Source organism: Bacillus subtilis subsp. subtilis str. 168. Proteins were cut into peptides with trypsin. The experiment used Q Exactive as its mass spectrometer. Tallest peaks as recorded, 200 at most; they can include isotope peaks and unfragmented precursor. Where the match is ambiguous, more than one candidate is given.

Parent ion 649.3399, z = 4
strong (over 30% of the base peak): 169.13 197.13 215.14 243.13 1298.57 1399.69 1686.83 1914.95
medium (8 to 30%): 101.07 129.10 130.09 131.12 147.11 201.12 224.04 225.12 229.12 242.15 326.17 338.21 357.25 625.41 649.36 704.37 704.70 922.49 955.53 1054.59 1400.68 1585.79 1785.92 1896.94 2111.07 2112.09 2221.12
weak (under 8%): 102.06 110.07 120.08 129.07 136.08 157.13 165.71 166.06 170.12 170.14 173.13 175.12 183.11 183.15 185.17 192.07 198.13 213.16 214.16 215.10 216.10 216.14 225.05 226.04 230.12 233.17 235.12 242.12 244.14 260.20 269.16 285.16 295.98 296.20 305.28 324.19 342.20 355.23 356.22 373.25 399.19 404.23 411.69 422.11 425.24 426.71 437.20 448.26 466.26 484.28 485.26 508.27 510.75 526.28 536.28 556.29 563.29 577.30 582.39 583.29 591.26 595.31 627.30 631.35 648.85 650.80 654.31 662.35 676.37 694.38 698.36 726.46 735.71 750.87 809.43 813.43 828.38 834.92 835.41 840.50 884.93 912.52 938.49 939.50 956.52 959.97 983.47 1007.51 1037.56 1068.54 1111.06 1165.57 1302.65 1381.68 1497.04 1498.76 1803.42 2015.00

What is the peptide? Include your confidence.
1) EIIQPVEVTSVPHSHQHVEGMIK (0.99)

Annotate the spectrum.
y1+ at 147.11, y2+ at 260.20, y4+ at 448.26, y5+ at 577.30, y6+ at 676.37, y7+ at 813.43, y10+ at 1165.57, y10++ at 583.29, y11+ at 1302.65, y12+ at 1399.69, y13+ at 1498.76, y14+ at 1585.79, y15+ at 1686.83, y16+ at 1785.92, y17+ at 1914.95, y18++ at 1007.51, y19+ at 2111.07, y19+++ at 704.37, b2+ at 243.13, b3+ at 356.22, b4+ at 484.28, y1-H2O+ at 129.10, y1-NH3+ at 130.09, y12-H2O+ at 1381.68, y15-H2O++ at 834.92, y17-H2O+ at 1896.94, y20-H2O+ at 2221.12, y20-H2O++ at 1111.06, b2-H2O+ at 225.12, b3-H2O+ at 338.21, b4-H2O+ at 466.26, a1+ at 102.06, a2+ at 215.14, internal-PV-CO at 169.13, internal-VT-CO at 173.13, internal-VT-H2O at 183.11, internal-PV at 197.13, internal-VT at 201.12, internal-IQ-CO at 214.16, internal-VE at 229.12, internal-PH at 235.12, internal-IQ at 242.15, internal-PVE at 326.17, internal-IIQ at 355.23, internal-PVEV at 425.24, internal-PVEVT at 526.28, Imm-Q at 101.07, Imm-H at 110.07, internal-PV-CO iso1 at 170.14, internal-PV iso1 at 198.13, a2+ iso1 at 216.14, internal-VE iso1 at 230.12, b2+ iso1 at 244.14, y15-H2O++ iso1 at 835.41, y19+ iso1 at 2112.09

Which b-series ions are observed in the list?
b2, b3 and b4.

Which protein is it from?
Chemotaxis protein CheV (cheV, P37599), residues 38 to 60.